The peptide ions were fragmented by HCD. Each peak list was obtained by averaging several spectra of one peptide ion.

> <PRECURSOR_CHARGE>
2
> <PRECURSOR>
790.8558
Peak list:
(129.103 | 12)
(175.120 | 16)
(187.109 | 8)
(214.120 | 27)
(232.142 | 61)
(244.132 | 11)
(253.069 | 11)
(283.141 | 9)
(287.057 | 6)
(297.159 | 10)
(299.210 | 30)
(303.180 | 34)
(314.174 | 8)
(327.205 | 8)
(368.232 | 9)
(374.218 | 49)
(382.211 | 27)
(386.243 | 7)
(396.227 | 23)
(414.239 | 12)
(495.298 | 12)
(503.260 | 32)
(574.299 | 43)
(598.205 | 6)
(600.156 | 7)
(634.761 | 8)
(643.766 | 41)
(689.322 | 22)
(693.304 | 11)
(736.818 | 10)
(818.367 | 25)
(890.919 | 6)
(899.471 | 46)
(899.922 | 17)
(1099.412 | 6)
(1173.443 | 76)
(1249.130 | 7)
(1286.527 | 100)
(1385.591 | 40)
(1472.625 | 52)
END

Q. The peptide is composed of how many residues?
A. 16 residues long.

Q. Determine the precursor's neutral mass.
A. 1579.697 Da, where the mass equals 2 times (m/z − 1.00728).

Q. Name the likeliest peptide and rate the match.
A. VGGLSVM[+15.9949]CEDAEAAGR
ID confidence: very high, 99%
Other contenders: n/a

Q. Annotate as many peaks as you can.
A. y1 175.12; y2 232.14; y3 303.18; y4 374.22; y5 503.26; y6 574.30; y7 689.32; y8 818.37; b3 214.12; b4 327.21; b5 414.24; b5-H2O 396.23; b6-H2O 495.30; a2 129.10; a4 299.21; a5 386.24

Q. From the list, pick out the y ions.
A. y1, y2, y3, y4, y5, y6, y7 and y8.

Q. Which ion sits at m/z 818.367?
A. m/z: 818.367 | Ion: y8 | Description: the last 8 residues (EDAEAAGR), charge 1+

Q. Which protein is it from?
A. Aromatic-amino-acid aminotransferase (tyrB, P04693), residues 256 to 271.

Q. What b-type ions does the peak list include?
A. b3, b4 and b5.